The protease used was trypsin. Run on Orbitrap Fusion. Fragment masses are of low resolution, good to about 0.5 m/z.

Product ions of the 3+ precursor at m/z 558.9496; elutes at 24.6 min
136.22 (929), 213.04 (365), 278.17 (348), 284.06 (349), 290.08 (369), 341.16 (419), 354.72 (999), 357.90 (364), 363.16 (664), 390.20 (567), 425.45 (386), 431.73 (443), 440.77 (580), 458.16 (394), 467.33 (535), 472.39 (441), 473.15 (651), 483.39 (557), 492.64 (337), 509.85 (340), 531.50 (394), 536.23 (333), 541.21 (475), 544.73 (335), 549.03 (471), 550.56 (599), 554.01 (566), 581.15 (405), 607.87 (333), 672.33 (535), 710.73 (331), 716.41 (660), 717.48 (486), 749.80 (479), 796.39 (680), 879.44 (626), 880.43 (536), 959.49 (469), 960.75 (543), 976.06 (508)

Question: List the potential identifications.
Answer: RNPDNQAYYVLGHK (secure, 99%)

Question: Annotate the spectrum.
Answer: y2 at 284.06 | y3 at 341.16 | b6²⁺ at 363.16 | y6 at 716.41 | b7 at 796.39 | y7 at 879.44 | b8 at 959.49